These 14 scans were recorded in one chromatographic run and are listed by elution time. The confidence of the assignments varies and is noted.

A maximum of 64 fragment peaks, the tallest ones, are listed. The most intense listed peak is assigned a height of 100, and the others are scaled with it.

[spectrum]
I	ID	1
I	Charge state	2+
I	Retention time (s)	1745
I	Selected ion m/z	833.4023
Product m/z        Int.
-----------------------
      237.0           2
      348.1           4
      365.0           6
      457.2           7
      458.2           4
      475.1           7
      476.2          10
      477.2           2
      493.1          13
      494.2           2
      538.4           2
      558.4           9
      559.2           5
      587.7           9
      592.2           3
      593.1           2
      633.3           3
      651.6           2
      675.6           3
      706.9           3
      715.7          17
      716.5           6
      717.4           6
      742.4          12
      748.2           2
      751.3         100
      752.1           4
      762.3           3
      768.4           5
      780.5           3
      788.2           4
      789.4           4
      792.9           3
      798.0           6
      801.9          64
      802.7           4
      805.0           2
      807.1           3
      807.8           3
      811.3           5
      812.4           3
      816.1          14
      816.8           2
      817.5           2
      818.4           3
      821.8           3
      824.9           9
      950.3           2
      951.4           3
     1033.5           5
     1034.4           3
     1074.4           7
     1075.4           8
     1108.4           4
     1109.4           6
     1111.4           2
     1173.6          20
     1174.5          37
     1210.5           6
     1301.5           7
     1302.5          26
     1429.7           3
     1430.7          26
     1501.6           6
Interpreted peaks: y2 237.0, y3-NH3 348.1, y3 365.0, b2 457.2, y4-H2O 475.1, y4-NH3 476.2, y4-NH3 M+1 477.2, y4 493.1, y4 M+1 494.2, b3 558.4, y5 592.2, y7-NH3 818.4, y8 950.3, b8 1074.4, y10 1108.4, b9 1173.6, b10 1301.5, b11 1429.7
Proposed peptides:
1. [TMT6plex]-NITGTDDQVQQAM[Oxidation] (0.99)
PTMs: a TMT 6/10/11-plex tag on the N-terminus and oxidation on M13; Molecular formula: C64[13C]4H113N18[15N]O27S; Monoisotopic mass: 1664.7879 Da; Explained intensity: 20%; Protein match: Pseudouridylate synthase 7 homolog (PUS7, Q96PZ0); Protein positions: 351-363; Order not fixed by the main ion series: N1-I2, G4-T5, D6-Q8, A12-M13

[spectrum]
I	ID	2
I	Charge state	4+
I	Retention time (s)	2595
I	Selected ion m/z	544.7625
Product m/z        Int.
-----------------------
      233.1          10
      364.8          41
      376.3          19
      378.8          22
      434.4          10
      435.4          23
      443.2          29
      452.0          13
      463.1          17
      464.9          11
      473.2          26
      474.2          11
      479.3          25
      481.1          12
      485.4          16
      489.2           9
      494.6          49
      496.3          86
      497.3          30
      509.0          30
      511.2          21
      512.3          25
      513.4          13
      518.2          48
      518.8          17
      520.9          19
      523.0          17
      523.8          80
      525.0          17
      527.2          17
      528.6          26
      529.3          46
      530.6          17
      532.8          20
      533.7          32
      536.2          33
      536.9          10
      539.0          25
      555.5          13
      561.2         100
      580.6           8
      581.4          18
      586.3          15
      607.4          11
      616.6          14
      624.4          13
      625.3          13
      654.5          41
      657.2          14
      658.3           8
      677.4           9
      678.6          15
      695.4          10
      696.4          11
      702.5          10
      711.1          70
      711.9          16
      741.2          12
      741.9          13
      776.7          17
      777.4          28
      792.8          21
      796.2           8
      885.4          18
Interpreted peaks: b4^2 378.8, b5^2 435.4, y3 or y7^2 473.2, b2 496.3, b2 M+1 497.3, b6^2 509.0, y13^3 561.2, y4 586.3, b8^2 616.6, y10^2 654.5, y5 657.2, b9^2 696.4, y11^2 711.1, b11^2 796.2
Proposed peptides:
1. [TMT6plex]-EHPYLFSQC[Carbamidomethyl]QAIHC[Carbamidomethyl]R[Deamidated] (0.80)
2. [TMT6plex]-EHPYLFSQC[Carbamidomethyl]Q[Deamidated]AIHC[Carbamidomethyl]R (0.10)
Protein match: Leukotriene A-4 hydrolase (LTA4H, P09960); Protein positions: 128-142

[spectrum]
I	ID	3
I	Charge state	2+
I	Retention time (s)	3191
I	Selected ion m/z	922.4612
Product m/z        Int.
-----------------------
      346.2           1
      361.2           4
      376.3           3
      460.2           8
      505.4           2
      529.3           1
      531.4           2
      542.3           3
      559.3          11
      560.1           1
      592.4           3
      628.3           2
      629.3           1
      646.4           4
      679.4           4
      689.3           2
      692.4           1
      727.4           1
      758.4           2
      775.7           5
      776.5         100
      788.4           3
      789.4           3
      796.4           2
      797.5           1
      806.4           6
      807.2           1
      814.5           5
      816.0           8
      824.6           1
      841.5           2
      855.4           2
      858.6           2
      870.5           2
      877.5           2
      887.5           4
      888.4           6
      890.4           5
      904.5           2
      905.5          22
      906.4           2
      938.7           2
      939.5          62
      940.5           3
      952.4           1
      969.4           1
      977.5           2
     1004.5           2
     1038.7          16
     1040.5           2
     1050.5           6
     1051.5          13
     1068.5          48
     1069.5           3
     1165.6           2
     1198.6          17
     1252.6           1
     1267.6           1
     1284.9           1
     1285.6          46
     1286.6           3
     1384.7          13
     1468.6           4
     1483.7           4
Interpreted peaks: b3 361.2, y1 376.3, b4 460.2, y2 505.4, b5-NH3 542.3, b5 559.3, b5 M+1 560.1, y3 592.4, b6-H2O 628.3, b6 646.4, y4 679.4, y5 776.5, b7-H2O 788.4, b7 806.4, y12^2 816.0, b8-H2O 887.5, b8-NH3 888.4, b8 905.5, b8 M+1 906.4, y6 939.5, y6 M+1 940.5, y7 1038.7, a9 1040.5, b9-H2O 1050.5, b9-NH3 1051.5, b9 1068.5, b9 M+1 1069.5, b10 1165.6, y8 1198.6, b11 1252.6, y9 1285.6, y9 M+1 1286.6, y10 1384.7, b13 1468.6, y11 1483.7
Proposed peptides:
1. NVM[Oxidation]VVSC[Carbamidomethyl]VYPSSEK[TMT6plex] (0.99)
PTMs: oxidation on M3, carbamidomethylation on C7 and a TMT 6/10/11-plex tag on K14; Molecular formula: C76[13C]4H131N18[15N]O26S2; Monoisotopic mass: 1842.9059 Da; Explained intensity: 89%; Protein match: Serine/threonine-protein phosphatase 4 regulatory subunit 2 (PPP4R2, Q9NY27); Protein positions: 128-141; Order not fixed by the main ion series: N1-V2

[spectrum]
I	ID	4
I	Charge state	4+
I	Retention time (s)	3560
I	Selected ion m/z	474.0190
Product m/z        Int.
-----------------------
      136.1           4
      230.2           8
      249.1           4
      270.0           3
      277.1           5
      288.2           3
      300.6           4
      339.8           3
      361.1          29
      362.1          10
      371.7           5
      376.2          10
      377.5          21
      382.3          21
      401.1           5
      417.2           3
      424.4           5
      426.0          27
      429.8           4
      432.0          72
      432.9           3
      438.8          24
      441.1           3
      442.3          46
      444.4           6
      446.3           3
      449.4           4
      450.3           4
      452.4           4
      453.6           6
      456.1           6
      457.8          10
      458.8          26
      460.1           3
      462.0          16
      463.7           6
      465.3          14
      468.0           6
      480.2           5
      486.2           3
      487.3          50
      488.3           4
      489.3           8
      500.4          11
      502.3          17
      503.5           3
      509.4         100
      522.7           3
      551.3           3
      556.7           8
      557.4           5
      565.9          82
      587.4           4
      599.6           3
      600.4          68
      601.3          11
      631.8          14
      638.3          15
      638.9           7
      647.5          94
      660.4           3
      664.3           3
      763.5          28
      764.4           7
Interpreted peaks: Imm-Y 136.1, b5^2 382.3, y11^3 432.0, b6^2 438.8, y8^2 458.8, y4 480.2, b3 487.3, b3 M+1 488.3, y9-H2O^2 500.4, y9^2 509.4, y5 551.3, y10^2 565.9, b4 600.4, b4 M+1 601.3, y11^2 647.5, y6 664.3, b5 763.5, b5 M+1 764.4
Proposed peptides:
1. [TMT6plex]-SGLIYLTN[Deamidated]HIAPHAR (0.98)
PTMs: a TMT 6/10/11-plex tag on the N-terminus and deamidation on N8; Molecular formula: C83[13C]4H138N23[15N]O23; Monoisotopic mass: 1892.0471 Da; Explained intensity: 62%; Protein match: DNA-binding protein Ikaros (IKZF1, Q13422); Protein positions: 409-423; Order not fixed by the main ion series: S1-L3, N8-H9, P12-R15

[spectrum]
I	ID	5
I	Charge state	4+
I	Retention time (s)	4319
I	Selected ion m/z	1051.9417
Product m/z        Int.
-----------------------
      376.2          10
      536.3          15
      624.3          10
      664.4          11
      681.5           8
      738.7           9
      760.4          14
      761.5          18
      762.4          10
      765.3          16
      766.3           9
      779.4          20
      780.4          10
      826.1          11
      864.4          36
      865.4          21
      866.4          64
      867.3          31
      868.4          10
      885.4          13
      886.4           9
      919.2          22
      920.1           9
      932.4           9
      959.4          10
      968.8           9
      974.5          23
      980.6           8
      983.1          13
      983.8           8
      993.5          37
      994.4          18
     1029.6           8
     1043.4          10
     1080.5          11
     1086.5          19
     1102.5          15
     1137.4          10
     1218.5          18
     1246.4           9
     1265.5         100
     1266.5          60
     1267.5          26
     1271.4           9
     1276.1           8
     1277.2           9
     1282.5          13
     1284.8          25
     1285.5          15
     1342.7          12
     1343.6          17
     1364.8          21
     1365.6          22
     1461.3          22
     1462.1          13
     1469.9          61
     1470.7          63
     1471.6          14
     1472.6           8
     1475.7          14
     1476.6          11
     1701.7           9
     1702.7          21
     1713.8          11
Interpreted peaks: y1 376.2, y2 536.3, y3 664.4, b4 765.3, b4 M+1 766.3, y4 779.4, y4 M+1 780.4, b5 864.4, b5 M+1 865.4, y5 866.4, y5 M+1 867.3, y14^2 983.1, b6 993.5, b6 M+1 994.4, y6 1029.6, b7 1080.5, y7 1086.5, b8 1137.4, y8 1246.4, b9 1265.5, b9 M+1 1266.5, b21^2 1277.2, y20^2 1284.8, y9-H2O 1343.6, y21^2 1364.8, y23^2 1469.9, b11 1475.7, b11 M+1 1476.6
Proposed peptides:
1. [TMT6plex]-NNC[Carbamidomethyl]FVESGQPIC[Carbamidomethyl]GNGM[Oxidation]VEQGEEC[Carbamidomethyl]DC[Carbamidomethyl]GYSDQC[Carbamidomethyl]K[TMT6plex] via the M+2 peak (0.98)
PTMs: a TMT 6/10/11-plex tag on the N-terminus, carbamidomethylation on C3, carbamidomethylation on C12, oxidation on M16, carbamidomethylation on C23, carbamidomethylation on C25, carbamidomethylation on C31 and a TMT 6/10/11-plex tag on K32; Molecular formula: C162[13C]8H262N46[15N]2O64S6; Monoisotopic mass: 4201.7256 Da; Explained intensity: 57%; Protein match: Disintegrin and metalloproteinase domain-containing protein 10 (ADAM10, O14672); Protein positions: 449-480; Order not fixed by the main ion series: N1-F4, P10-I11, G13-E18, Q19-E21, E22-D24

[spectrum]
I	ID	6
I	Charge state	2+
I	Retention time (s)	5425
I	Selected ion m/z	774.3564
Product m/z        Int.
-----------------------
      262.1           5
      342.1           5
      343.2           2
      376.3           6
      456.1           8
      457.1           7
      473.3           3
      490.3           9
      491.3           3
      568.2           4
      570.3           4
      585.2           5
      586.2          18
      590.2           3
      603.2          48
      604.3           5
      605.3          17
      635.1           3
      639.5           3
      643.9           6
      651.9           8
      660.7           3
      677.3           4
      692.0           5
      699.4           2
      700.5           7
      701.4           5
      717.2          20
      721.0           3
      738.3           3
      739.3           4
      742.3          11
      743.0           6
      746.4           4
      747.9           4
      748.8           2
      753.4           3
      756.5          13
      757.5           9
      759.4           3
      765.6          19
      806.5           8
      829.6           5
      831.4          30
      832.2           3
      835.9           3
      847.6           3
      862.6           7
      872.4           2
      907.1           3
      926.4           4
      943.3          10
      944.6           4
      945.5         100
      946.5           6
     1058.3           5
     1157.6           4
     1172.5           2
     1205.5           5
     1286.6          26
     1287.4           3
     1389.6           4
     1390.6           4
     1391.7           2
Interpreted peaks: y2 262.1, b1 343.2, b2 490.3, b2 M+1 491.3, y5-H2O 585.2, y5-NH3 586.2, y5 603.2, y5 M+1 604.3, b3 605.3, y6 717.2, parent-H2O^2 765.6, b5 831.4, b5 M+1 832.2, y8-NH3 926.4, y8 943.3, b6 945.5, b6 M+1 946.5, y9 1058.3, b8 1157.6, y10 1205.5, b9 1286.6, b9 M+1 1287.4
Proposed peptides:
1. [TMT6plex]-IFDPQ[Deamidated]NPDENE (0.95)
PTMs: a TMT 6/10/11-plex tag on the N-terminus and deamidation on Q5; Molecular formula: C64[13C]4H99N14[15N]O26; Monoisotopic mass: 1546.6990 Da; Explained intensity: 64%; Protein match: Crk-like protein (CRKL, P46109); Protein positions: 293-303; Order not fixed by the main ion series: P4-Q5, P7-D8, N10-E11

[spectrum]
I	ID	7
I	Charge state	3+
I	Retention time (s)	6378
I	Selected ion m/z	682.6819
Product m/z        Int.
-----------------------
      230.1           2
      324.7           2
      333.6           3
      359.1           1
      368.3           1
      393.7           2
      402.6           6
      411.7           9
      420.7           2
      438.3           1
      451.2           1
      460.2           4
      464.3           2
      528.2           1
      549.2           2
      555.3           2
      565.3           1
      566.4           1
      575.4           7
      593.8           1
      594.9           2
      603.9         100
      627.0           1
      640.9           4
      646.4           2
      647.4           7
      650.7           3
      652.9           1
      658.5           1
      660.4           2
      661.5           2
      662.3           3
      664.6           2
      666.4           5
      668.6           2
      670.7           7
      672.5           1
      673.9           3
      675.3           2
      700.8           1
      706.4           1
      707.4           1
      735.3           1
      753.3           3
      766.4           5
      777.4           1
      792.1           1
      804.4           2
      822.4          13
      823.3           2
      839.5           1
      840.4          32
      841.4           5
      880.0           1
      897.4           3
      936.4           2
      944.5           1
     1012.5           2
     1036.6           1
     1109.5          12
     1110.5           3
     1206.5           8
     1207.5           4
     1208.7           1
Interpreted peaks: b4^2 333.6, b6-H2O^2 411.7, b6^2 420.7, b2 464.3, b9^2 575.4, y10-H2O^2 594.9, y10^2 603.9, b10^2 640.9, y11^2 647.4, y5-NH3 662.3, b4 666.4, b5 753.3, y6 766.4, b6-H2O 822.4, b6-H2O M+1 823.3, b6 840.4, b6 M+1 841.4, y7 897.4, y8 1012.5, y9 1109.5, y9 M+1 1110.5, y10 1206.5, y10 M+1 1207.5
Proposed peptides:
1. [TMT6plex]-PHTTSSPPDMSPFFLR (0.99)
PTMs: a TMT 6/10/11-plex tag on the N-terminus; Molecular formula: C90[13C]4H141N22[15N]O26S; Monoisotopic mass: 2045.0243 Da; Explained intensity: 76%; Protein match: E3 ubiquitin-protein ligase UBR4 (UBR4, Q5T4S7); Protein positions: 3127-3142; Order not fixed by the main ion series: P1-H2, S11-R16

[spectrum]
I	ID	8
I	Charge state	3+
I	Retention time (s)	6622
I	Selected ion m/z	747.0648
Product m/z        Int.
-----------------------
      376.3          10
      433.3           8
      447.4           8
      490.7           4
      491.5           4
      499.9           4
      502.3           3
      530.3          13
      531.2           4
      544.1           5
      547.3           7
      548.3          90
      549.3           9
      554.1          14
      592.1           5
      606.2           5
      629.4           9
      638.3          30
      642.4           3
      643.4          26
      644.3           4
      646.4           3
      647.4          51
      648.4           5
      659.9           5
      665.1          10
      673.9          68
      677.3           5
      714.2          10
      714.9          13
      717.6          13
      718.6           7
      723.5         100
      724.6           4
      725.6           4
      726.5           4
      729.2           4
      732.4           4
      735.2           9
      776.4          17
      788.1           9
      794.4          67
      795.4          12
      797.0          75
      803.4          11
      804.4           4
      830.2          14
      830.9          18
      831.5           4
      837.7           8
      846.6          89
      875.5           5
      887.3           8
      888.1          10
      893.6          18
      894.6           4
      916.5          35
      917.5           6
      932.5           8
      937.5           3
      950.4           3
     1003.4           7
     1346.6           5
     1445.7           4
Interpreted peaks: y1 376.3, y2 433.3, y6^2 447.4, y3-H2O 530.3, y3 548.3, y3 M+1 549.3, y4-H2O or b10-H2O^2 629.4, b10^2 638.3, b4 643.4, b4 M+1 644.3, y4 647.4, y4 M+1 648.4, b11-H2O^2 665.1, b11^2 673.9, b12^2 723.5, y5-H2O 776.4, b13-H2O^2 788.1, y5 794.4, y5 M+1 795.4, b13^2 797.0, b5 803.4, b5 M+1 804.4, b14-H2O^2 837.7, b14^2 846.6, y6 893.6, y6 M+1 894.6, b6 916.5, b6 M+1 917.5, b16^2 932.5, b7 1003.4, b11 1346.6, b12 1445.7
Proposed peptides:
1. [TMT6plex]-DQAVC[Carbamidomethyl]ISTNGAVFVN[Deamidated]GK[TMT6plex] (0.99)
PTMs: a TMT 6/10/11-plex tag on the N-terminus, carbamidomethylation on C5, deamidation on N15 and a TMT 6/10/11-plex tag on K17; Molecular formula: C91[13C]8H161N23[15N]2O31S; Monoisotopic mass: 2238.1720 Da; Explained intensity: 80%; Protein match: Cytokine receptor-like factor 3 (CRLF3, Q8IUI8); Protein positions: 349-365; Order not fixed by the main ion series: D1-V4, T8-G10

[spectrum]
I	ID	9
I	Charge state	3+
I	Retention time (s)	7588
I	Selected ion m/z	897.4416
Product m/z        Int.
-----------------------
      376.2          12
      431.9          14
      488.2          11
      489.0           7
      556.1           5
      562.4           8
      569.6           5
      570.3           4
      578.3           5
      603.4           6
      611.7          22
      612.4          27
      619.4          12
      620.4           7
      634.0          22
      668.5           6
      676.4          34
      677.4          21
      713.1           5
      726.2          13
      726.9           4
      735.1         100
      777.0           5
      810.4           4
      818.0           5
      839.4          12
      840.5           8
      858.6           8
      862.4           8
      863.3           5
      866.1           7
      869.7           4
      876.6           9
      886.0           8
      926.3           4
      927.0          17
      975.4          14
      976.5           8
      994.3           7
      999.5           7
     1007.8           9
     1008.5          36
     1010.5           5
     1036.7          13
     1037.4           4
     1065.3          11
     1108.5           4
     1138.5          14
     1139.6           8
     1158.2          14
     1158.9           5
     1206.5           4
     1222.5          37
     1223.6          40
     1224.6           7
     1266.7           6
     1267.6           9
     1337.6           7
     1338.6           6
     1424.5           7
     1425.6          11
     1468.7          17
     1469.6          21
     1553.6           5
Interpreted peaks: y1 376.2, b5^2 431.9, b6^2 488.2, y2 562.4, y9^2 611.7, y3 619.4, b8^2 634.0, y4 676.4, b10^2 735.1, y12^2 777.0, y5 839.4, y5 M+1 840.5, y13^2 858.6, b5 862.4, b5 M+1 863.3, b13^2 869.7, b6 975.4, b6 M+1 976.5, b15^2 1007.8, y7 1010.5, b16^2 1036.7, b17^2 1065.3, y8-NH3 1108.5, b7 1138.5, b7 M+1 1139.6, b18^2 1158.2, y9 1222.5, b8 1266.7, y10 1337.6, y10 M+1 1338.6, y11 1424.5, b10 1468.7
Proposed peptides:
1. [TMT6plex]-HYGFQLYQSDPS[Formyl]GNYGGWK[TMT6plex] (0.90)
PTMs: a TMT 6/10/11-plex tag on the N-terminus, formylation on S12 and a TMT 6/10/11-plex tag on K19; Molecular formula: C119[13C]8H174N28[15N]2O35; Monoisotopic mass: 2689.2967 Da; Explained intensity: 59%; Protein match: Proteasome subunit alpha type-4 (PSMA4, P25789); Protein positions: 142-160; Order not fixed by the main ion series: H1-Q5, P11-S12

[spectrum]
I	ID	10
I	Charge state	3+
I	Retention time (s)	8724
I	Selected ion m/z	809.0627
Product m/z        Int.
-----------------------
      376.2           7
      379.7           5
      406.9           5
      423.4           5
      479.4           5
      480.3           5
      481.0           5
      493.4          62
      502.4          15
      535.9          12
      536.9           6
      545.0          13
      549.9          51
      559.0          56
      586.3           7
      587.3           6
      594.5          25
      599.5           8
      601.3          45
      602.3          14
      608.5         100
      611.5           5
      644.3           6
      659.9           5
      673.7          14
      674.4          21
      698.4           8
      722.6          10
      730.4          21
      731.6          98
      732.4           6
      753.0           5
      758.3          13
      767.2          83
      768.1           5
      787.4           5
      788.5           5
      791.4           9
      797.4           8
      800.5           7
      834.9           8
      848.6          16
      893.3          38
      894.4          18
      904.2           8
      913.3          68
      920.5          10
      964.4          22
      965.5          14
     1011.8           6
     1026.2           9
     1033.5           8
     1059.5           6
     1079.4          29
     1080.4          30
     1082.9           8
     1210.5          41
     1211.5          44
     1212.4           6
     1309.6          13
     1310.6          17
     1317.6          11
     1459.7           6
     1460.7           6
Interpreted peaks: b4^2 379.7, b7^2 502.4, b8^2 559.0, b9-H2O^2 599.5, y5 601.3, y5 M+1 602.3, b9^2 608.5, b10^2 673.7, b11-H2O^2 722.6, y6 730.4, b11^2 731.6, b4 758.3, b12^2 767.2, y14^2 791.4, y15^2 834.9, b13^2 848.6, y7 893.3, y7 M+1 894.4, b14^2 913.3, y8 964.4, y8 M+1 965.5, b16^2 1026.2, y9 1079.4, y10 1210.5, y11 1309.6
Proposed peptides:
1. [TMT6plex]-FFD[Dehydrated]HSGTLVMDAYEPEISR (0.75)
2. [TMT6plex]-FFDHSGT[Dehydrated]LVMDAYEPEISR (0.05)

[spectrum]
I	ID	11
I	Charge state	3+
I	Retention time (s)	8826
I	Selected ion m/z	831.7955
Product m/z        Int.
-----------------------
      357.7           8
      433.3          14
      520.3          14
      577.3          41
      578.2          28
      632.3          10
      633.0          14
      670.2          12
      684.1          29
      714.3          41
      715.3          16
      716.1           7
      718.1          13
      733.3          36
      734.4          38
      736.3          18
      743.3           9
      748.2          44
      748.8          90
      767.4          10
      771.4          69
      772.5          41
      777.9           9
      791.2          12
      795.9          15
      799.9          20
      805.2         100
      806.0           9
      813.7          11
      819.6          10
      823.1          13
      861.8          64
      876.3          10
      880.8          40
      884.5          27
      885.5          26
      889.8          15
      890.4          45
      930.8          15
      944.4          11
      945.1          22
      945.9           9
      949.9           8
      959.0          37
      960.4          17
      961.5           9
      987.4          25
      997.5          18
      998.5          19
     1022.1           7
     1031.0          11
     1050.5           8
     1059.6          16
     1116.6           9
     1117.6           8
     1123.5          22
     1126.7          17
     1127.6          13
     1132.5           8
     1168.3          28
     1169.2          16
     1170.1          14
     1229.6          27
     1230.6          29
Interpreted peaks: y5^2 357.7, y2 433.3, y3 520.3, y4 577.3, y10^2 632.3, b11^2 684.1, y5 714.3, b5 733.3, y19^3 736.3, b12^2 748.8, y13^2 767.4, y6 771.4, y6 M+1 772.5, b13-H2O^2 795.9, b13^2 805.2, b14^2 861.8, y15^2 880.8, y7 884.5, b15^2 890.4, b7 960.4, b7 M+1 961.5, b17^2 987.4, y8 997.5, b18^2 1031.0, b9 1116.6, b9 M+1 1117.6, y9 1126.7, y9 M+1 1127.6, b10 1229.6
Proposed peptides:
1. [TMT6plex]-GPSFDVQVGLHELLGHGSGK[TMT6plex] via the M+1 peak (0.90)
2. [TMT6plex]-GPSFDVQ[Deamidated]VGLHELLGHGSGK[TMT6plex] (0.10)
PTMs: a TMT 6/10/11-plex tag on the N-terminus and a TMT 6/10/11-plex tag on K20; Molecular formula: C106[13C]8H180N28[15N]2O32; Monoisotopic mass: 2491.3589 Da; Explained intensity: 60%; Protein match: Dipeptidyl peptidase 3 (DPP3, Q9NY33); Protein positions: 440-459; Order not fixed by the main ion series: P2-D5, V6-Q7, V8-G9, G19-K20

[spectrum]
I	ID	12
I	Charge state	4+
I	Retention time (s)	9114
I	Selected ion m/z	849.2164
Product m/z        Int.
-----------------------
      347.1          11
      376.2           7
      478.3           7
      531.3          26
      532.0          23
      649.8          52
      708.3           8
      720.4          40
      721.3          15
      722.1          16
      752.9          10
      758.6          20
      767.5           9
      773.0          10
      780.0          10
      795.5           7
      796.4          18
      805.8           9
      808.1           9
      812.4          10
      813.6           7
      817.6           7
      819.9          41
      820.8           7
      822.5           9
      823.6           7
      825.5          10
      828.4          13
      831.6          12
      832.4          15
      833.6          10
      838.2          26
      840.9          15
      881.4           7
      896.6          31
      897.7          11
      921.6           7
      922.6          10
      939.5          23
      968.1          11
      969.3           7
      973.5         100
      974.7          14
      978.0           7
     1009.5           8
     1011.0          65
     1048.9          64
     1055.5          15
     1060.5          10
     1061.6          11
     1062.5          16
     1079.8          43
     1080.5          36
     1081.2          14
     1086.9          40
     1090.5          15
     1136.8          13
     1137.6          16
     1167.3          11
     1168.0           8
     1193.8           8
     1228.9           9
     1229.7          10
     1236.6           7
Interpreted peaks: y3 347.1, b4 478.3, y7^2 531.3, y13^3 649.8, b6 708.3, y15^3 720.4, y18^3 819.9, y6-NH3 881.4, y20^3 896.6, b8-NH3 921.6, b15-H2O^2 968.1, y13^2 973.5, b9 1009.5, y7 1061.6, y15^2 1079.8, y16^2 1136.8, b19^2 1167.3, y18^2 1228.9, y9-H2O 1229.7, b11 1236.6
Proposed peptides:
1. HNLITEMVALNPDFK[TMT6plex]PPADYK[TMT6plex]PPATR (0.99)
PTMs: a TMT 6/10/11-plex tag on K15 and a TMT 6/10/11-plex tag on K21; Molecular formula: C149[13C]8H247N37[15N]2O42S; Monoisotopic mass: 3392.8321 Da; Explained intensity: 40%; Protein match: Splicing factor 1 (SF1, Q15637); Protein positions: 110-135; Order not fixed by the main ion series: H1-I4, T5-E6, M7-V8, P12-D13, F14-D19, Y20-P23, A24-R26

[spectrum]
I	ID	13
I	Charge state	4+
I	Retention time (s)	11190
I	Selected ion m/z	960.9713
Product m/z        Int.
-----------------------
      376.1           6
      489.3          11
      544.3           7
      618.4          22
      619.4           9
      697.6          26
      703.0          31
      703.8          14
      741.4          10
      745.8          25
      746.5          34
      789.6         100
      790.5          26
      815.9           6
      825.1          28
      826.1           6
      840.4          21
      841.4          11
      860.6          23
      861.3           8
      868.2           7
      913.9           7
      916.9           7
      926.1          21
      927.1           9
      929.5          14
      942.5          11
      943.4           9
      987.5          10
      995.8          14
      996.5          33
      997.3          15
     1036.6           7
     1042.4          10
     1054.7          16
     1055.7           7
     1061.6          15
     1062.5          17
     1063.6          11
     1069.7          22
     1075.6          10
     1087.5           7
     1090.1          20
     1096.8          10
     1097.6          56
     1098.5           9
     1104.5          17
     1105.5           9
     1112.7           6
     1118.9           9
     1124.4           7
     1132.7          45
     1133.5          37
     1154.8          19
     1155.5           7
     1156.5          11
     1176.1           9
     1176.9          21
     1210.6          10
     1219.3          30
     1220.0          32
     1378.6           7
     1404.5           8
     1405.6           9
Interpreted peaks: y1 376.1, y2 489.3, y3 618.4, y3 M+1 619.4, y11^2 or y19-H2O^3 697.6, b10^2 703.0, b4 741.4, y13^2 789.6, y14^2 825.1, b5 840.4, b5 M+1 841.4, y15^2 860.6, y16-H2O^2 916.9, y16^2 926.1, y19^2 1054.7, b17^2 1061.6, y20^2 1090.1, b7 1104.5, b7 M+1 1105.5, b19^2 1132.7, y21^2 1154.8, b20^2 1176.1, y22^2 1219.3, b24^2 1378.6, b10 1404.5, b10 M+1 1405.6
Proposed peptides:
1. [TMT6plex]-C[Carbamidomethyl]FGFVTYSNVEEADAAMAASPHAVD[Dehydrated]GNTVELK[TMT6plex] (0.50)
2. [TMT6plex]-C[Carbamidomethyl]FGFVTYSNVEEADAAMAASPHAVDGNT[Dehydrated]VELK[TMT6plex] (0.30)

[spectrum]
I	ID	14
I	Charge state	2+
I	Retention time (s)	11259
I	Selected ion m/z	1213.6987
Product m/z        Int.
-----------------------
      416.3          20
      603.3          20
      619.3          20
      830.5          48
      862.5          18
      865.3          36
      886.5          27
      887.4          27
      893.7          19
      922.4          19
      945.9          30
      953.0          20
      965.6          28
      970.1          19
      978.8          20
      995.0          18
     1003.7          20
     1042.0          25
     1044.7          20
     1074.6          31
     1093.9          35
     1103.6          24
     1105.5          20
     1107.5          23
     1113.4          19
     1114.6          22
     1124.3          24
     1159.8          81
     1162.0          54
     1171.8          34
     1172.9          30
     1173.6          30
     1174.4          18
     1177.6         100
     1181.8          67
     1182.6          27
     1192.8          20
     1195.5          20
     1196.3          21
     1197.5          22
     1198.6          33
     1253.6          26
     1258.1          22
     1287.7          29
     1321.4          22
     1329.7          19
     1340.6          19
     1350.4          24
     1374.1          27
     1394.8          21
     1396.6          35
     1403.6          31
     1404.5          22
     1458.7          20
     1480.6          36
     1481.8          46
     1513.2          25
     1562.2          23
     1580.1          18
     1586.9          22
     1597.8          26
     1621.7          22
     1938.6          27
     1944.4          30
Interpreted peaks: y3 603.3, y6 830.5, y8 1074.6, y9 1173.6, y9 M+1 1174.4, b11 1253.6, y11 1329.7, y12 1458.7, b13 1481.8, y14 1586.9
Proposed peptides:
1. [TMT6plex]-ADLVIVGAEGVVEN[Deamidated]GGIINK[TMT6plex] (0.75)

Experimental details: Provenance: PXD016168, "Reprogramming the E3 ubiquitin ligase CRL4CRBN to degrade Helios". The sample was prepared from Homo sapiens. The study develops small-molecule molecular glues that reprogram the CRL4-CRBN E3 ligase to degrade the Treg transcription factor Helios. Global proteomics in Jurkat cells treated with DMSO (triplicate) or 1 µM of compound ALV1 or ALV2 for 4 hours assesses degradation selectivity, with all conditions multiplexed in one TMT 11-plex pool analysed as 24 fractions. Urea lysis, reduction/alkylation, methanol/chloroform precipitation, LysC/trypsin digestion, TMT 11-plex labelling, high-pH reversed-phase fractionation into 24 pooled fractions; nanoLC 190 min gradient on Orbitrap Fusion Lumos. Sample details: run type: fraction series; strain: Jurkat; material: cells; health: T-cell acute lymphoblastic leukemia cell line; time: 4 hours; tmt channels: vehicle (DMSO) x3, ALV1 1 µM, ALV2 1 µM; fraction: 6. Enzyme used for proteolysis: trypsin. Fragmentation was carried out by CID, with Orbitrap Fusion Lumos as the instrument. Fragment masses are of low resolution, good to about 0.5 m/z.